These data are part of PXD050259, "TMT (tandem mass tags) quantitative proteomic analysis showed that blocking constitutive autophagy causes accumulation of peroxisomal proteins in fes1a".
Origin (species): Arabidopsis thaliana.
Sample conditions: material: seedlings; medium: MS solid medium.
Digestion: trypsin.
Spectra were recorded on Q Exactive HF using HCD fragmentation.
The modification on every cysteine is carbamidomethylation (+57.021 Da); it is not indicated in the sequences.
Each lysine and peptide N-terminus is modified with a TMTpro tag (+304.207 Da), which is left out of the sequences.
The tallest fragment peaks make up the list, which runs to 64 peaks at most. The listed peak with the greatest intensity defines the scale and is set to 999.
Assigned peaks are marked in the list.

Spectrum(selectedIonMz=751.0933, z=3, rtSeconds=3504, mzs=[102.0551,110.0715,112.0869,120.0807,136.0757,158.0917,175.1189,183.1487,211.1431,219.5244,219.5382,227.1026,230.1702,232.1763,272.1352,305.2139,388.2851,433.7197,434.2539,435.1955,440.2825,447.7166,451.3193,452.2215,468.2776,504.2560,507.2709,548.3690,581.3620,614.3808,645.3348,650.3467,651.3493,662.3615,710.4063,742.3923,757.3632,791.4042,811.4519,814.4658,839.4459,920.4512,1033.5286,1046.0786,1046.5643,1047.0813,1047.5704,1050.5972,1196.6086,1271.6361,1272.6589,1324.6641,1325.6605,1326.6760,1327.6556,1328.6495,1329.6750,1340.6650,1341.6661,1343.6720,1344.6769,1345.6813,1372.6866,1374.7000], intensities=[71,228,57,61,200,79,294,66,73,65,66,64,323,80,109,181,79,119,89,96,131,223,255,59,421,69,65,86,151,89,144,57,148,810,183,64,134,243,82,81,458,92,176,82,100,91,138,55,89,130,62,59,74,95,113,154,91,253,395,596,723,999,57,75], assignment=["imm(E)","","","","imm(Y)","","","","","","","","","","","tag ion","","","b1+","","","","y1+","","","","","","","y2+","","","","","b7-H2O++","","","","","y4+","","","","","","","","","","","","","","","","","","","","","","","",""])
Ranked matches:
- EEAEKEIAEYK | fairly high
Modifications: only the fixed ones | Elemental formula: C82[13C]21H166N16[15N]6O32 | Monoisotopic mass: 2250.2565 Da | Precursor neutral mass: 2250.258 Da | Order not shown by the fragments: E2-I7, A8-E9